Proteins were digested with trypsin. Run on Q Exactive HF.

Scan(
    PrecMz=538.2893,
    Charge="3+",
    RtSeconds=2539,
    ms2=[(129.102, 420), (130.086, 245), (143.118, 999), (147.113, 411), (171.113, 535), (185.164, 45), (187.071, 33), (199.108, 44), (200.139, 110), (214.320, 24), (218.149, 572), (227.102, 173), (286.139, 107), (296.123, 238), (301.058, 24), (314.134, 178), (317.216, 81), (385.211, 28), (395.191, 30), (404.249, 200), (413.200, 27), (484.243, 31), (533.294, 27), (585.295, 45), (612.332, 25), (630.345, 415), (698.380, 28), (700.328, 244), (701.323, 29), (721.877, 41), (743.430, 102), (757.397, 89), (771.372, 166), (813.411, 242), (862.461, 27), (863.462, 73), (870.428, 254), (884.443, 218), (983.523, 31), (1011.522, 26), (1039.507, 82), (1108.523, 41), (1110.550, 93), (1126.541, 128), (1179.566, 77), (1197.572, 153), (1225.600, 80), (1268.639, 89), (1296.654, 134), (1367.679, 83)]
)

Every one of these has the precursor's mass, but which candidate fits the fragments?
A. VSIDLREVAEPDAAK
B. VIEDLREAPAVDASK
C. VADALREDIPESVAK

VADALREDIPESVAK, listed as C.

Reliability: 99%
Ions assigned: y1-H2O 129.102, y1-NH3 130.086, a2 143.118, y1 147.113, b2 171.113, int. AD 187.071, int. PE-CO 199.108, y2-H2O 200.139, y2 218.149, int. PE 227.102, b3 286.139, int. PES-H2O 296.123, int. PES 314.134, y3 317.216, y4 404.249, int. PESV 413.200, int. PESVA 484.243, y5 533.294, y6-H2O 612.332, y6 630.345, y13++ 721.877, y7 743.430, y14++ 757.397, b8 870.428, b9 983.523, a12 1268.639, b12 1296.654